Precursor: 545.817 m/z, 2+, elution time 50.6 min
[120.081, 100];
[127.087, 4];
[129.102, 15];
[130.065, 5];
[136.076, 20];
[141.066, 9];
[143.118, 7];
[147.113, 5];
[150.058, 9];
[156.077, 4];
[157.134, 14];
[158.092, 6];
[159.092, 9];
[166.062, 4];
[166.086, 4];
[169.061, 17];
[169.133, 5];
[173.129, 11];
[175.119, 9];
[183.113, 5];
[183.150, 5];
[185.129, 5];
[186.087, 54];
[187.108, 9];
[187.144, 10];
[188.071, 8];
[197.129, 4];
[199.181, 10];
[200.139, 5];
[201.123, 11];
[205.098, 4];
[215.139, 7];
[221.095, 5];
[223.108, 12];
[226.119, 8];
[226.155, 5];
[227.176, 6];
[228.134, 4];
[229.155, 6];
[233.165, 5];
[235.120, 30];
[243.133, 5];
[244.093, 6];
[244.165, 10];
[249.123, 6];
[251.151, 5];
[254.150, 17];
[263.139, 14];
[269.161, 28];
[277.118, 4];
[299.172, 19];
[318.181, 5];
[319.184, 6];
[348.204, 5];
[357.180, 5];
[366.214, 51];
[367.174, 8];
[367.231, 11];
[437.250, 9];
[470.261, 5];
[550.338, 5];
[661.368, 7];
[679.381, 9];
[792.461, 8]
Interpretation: ANLLEIAPHL (99%)
Modified residues: none; Theoretical neutral mass: 1089.6182 Da; Explained intensity: 31%; Bond coverage: 7 of 9; From protein: Glycerol-3-phosphate dehydrogenase, mitochondrial (Gpd2, Q64521); Taxon: Mus musculus; Precursor neutral mass: 1089.619 Da
Ion assignments:
  269.161 y2
  366.214 y3
  437.250 y4
  550.338 y5
  679.381 y6
  792.461 y7
  186.087 b2
  299.172 b3
  251.151 y2-18
  348.204 y3-18
  661.368 y6-18
  169.061 b2-17
  158.092 a2
  470.261 int. NLLE

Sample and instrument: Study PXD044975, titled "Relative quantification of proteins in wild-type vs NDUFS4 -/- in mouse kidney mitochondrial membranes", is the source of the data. Derived from Mus musculus. Experimental condition: material: kidney mitochondrial membranes; genotype: Ndufs4 knockout (-/-); health: Leigh syndrome model; time: age 4-5 weeks. Peptides were produced with trypsin as the protease. MS2 spectra: HCD, acquired on Q Exactive HF.